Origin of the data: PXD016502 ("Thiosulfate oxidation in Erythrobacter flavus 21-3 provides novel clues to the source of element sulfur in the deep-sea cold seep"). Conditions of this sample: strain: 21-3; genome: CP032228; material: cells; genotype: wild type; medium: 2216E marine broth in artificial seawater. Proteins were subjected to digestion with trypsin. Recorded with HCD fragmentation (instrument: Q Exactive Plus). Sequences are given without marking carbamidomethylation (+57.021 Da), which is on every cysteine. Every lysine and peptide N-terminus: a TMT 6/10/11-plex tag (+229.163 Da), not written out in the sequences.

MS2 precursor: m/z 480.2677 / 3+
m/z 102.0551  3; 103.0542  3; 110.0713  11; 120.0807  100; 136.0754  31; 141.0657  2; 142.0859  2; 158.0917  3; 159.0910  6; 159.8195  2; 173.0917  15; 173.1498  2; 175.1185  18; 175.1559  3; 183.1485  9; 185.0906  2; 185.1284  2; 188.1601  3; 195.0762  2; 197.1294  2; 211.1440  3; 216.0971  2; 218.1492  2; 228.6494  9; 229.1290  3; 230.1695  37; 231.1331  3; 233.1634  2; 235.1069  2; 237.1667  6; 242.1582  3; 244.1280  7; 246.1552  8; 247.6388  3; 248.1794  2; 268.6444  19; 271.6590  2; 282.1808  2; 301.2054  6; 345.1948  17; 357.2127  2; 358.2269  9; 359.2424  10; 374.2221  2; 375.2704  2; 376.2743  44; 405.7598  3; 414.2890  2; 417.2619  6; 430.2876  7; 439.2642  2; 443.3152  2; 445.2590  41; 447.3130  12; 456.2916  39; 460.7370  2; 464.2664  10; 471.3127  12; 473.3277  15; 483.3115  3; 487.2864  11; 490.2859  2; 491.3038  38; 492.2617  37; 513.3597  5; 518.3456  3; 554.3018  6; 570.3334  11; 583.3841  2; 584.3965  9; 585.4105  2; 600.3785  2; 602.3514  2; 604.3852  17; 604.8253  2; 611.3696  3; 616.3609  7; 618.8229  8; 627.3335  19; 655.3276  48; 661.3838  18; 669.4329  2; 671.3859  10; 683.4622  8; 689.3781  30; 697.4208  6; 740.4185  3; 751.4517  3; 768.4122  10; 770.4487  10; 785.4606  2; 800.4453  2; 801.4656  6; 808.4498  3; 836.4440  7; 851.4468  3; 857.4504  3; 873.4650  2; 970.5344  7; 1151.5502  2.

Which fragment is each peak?
immonium F = 120.0807 | immonium Y = 136.0754 | y(1)-NH3 = 158.0917 | y(1) = 175.1185 | internal PI-CO = 183.1485 | internal IA = 185.1284 | internal PI = 211.1440 | internal TN = 216.0971 | y(4) 2+ = 228.6494 | y(2)-NH3 = 229.1290 | whole tag = 230.1695 | y(2) = 246.1552 | internal PIA = 282.1808 | b(1) = 345.1948 | y(3) = 359.2424 | y(4)-NH3 = 439.2642 | y(4) = 456.2916 | a(2) = 464.2664 | b(2) = 492.2617 | y(5) = 570.3334 | a(3) = 627.3335 | b(3) = 655.3276 | y(6) = 671.3859 | a(4) = 740.4185 | b(4) = 768.4122 | b(5)-H2O = 851.4468

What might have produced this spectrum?
  DFYLTNPIAR [very strong]

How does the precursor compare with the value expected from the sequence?
A theoretical m/z of 480.2679 puts the error at -0.4 ppm.

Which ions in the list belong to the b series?
b1, b2, b3 and b4.